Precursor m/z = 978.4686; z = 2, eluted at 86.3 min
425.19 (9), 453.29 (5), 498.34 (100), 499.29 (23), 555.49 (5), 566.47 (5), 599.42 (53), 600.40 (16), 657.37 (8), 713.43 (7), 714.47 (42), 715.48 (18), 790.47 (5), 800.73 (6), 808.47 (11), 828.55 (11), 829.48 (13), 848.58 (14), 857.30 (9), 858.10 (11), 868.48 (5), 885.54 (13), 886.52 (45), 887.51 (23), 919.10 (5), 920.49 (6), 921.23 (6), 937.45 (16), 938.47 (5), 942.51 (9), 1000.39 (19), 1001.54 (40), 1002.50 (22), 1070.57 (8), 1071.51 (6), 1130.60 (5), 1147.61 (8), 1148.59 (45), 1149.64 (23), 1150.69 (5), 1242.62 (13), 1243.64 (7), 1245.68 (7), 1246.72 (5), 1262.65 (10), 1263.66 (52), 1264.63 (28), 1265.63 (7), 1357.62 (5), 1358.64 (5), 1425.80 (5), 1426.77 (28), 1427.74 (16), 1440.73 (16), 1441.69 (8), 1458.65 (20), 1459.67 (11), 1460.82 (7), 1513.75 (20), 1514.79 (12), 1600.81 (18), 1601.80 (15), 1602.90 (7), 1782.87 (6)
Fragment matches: y4 = 498.34; y5 = 599.42; y6 = 714.47; y7 = 829.48; y8 = 886.52; y9 = 1001.54; y10 = 1148.59; y11 = 1263.66; y12 = 1426.77; y13 = 1513.75; y14 = 1600.81; b7 = 808.47; b9 = 1070.57; b11 = 1242.62; b12 = 1357.62; b13 = 1458.65; y8-H2O = 868.48; y10-H2O = 1130.60; y11-H2O = 1245.68; y15-H2O++ = 848.58; b4-H2O = 425.19; b7-H2O = 790.47; b8-H2O = 937.45; b13-H2O = 1440.73; y4 isotope = 499.29; y5 isotope = 600.40; y6 isotope = 715.48; y8 isotope = 887.51; y9 isotope = 1002.50; b9 isotope = 1071.51; y10 isotope = 1149.64; b11 isotope = 1243.64; y11-H2O isotope = 1246.72; y11 isotope = 1264.63; y12 isotope = 1427.74; b13 isotope = 1459.67; y13 isotope = 1514.79; y14 isotope = 1601.80
Matches:
1. ELLSSYDFDGDN[+0.9840]TPIIR (confidence 0.98)
Modifications: deamidation on N12 | Molecular formula: C86H130N20O32 | Calculated mass: 1954.9160 Da | Precursor error: +3.4 ppm | Explained intensity: 81% | Bonds covered: 11 of 16 | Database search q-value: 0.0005 | Source protein: Elongation factor Tu (tuf, Q600B6) | Protein's organism: Mesomycoplasma hyopneumoniae | Measured neutral mass: 1954.923 Da

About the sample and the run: The study's record names Mesomycoplasma hyopneumoniae 232 and Mycoplasma feriruminatoris. Sample conditions: strain: 232; material: cells; medium: Hayflick medium without glucose with 0.5% sodium pyruvate; time: 48 h growth. Protein cleavage by trypsin. Spectra from LTQ Orbitrap Velos, fragmentation method CID. MS2 resolution: low (0.5 m/z tolerance).